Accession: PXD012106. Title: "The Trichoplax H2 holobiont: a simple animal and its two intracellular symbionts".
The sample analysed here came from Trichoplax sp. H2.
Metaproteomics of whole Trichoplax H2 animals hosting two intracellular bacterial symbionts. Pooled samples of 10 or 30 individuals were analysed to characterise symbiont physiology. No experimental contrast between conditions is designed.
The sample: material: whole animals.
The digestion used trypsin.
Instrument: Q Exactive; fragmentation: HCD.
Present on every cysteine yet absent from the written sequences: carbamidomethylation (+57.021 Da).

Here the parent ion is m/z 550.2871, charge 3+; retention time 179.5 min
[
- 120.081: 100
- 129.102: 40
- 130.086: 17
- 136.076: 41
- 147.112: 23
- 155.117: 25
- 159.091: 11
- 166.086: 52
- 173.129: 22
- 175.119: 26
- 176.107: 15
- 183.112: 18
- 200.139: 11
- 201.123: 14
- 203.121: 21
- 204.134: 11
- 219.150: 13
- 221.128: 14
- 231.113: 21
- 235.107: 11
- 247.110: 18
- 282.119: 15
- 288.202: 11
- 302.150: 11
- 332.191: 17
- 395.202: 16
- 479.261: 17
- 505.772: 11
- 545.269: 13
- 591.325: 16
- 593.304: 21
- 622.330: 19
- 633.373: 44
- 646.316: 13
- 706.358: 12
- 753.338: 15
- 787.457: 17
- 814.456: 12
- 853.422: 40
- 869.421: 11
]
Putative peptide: GSHLINLGTYNFGAGK - 0.99
Elemental formula: C74H113N21O22; Theoretical neutral mass: 1647.8369 Da; Cleavages seen: 8 of 15; Neutral mass: 1647.839 Da
Ion assignments: 120.08 imm(F), 129.10 y1-H2O+, 130.09 y1-NH3+, 136.08 imm(Y), 147.11 y1+, 204.13 y2+, 282.12 b3+, 332.19 y4+, 395.20 b4+, 479.26 y5+, 593.30 y6+, 622.33 b6+